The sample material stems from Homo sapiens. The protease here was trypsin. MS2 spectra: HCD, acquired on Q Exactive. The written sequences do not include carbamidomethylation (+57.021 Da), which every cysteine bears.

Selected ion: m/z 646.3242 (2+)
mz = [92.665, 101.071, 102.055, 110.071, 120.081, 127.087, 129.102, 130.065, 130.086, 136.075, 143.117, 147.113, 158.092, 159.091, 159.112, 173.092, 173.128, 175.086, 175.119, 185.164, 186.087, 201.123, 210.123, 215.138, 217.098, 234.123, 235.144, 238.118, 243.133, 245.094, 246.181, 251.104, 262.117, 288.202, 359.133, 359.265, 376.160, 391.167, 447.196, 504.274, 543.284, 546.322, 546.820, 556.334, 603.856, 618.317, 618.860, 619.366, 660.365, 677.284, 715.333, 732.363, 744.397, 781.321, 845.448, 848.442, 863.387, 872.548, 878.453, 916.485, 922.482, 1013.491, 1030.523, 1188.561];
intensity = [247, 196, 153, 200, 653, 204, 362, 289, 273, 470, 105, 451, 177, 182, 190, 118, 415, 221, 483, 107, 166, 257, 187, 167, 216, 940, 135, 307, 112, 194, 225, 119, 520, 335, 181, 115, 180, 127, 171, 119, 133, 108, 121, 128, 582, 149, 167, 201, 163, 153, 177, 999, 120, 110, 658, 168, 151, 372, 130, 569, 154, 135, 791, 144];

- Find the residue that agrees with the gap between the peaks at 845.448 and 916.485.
  Subtraction gives 71.037, which matches the residue mass of alanine (A) (71.037).

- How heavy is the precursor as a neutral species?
  The neutral mass is 1290.634 Da, from (m/z − 1.00728) × 2.

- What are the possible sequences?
  NFNAINNSEIR (prob. 99%)

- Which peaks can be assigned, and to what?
  102.055 [imm E]; 120.081 [imm F]; 158.092 [y1-NH3]; 175.119 [y1]; 186.087 [int(NA)]; 215.138 [int(EI-CO)]; 234.123 [a2]; 243.133 [int(EI)]; 245.094 [b2-NH3]; 262.117 [b2]; 288.202 [y2]; 359.133 [b3-NH3]; 376.160 [b3]; 447.196 [b4]; 504.274 [y4]; 618.317 [y5]; 715.333 [y6-NH3]; 732.363 [y6]; 845.448 [y7]; 916.485 [y8]; 1013.491 [y9-NH3]; 1030.523 [y9]